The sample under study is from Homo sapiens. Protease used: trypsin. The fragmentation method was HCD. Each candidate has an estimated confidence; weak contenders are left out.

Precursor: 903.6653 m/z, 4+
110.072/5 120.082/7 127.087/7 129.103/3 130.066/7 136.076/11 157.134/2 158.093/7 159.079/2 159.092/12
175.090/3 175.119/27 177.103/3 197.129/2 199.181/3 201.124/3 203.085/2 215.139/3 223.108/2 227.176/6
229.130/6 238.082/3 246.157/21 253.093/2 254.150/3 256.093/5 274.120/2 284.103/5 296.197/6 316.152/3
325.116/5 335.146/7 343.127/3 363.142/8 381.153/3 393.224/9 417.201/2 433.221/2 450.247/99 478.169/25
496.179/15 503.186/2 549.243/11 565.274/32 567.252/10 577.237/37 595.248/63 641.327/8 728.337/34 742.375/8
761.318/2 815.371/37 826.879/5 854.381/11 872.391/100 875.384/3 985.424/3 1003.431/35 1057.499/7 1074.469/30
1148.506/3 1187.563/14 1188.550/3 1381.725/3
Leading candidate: EGGHDVPSNKDVTSLDWNSDGTLLAMGSYDGFAR, 0.90
Formula: C154H231N43O56S | Matched intensity: 87% | Source protein: F-box-like/WD repeat-containing protein TBL1Y (TBL1Y, Q9BQ87) | Location: 227-260 | Taxon: Homo sapiens | Neutral mass: 3610.632 Da | Stretches of unproven order: E1-H4, P7-L23
Interpreted peaks:
imm(H): 110.072
imm(F): 120.082
imm(Y): 136.076
y1-NH3: 158.093
a2: 159.079
imm(W): 159.092
internal-AM-CO: 175.090
y1: 175.119
internal-VP: 197.129
internal-LL-CO: 199.181
internal-VT: 201.124
internal-AM: 203.085
internal-TL: 215.139
internal-LL: 227.176
y2-NH3: 229.130
y2: 246.157
internal-HD: 253.093
internal-DVT: 316.152
b4-H2O: 363.142
b4: 381.153
y3: 393.224
internal-TSLD: 417.201
y4-NH3: 433.221
y4: 450.247
b5-H2O: 478.169
b5: 496.179
internal-DWNS: 503.186
y5: 565.274
a6: 567.252
b6-H2O: 577.237
b6: 595.248
internal-PSNKDV: 641.327
y6: 728.337
b8-H2O: 761.318
y7: 815.371
y8-H2O: 854.381
y8: 872.391
y9-H2O: 985.424
y9: 1003.431
y10: 1074.469
y11: 1187.563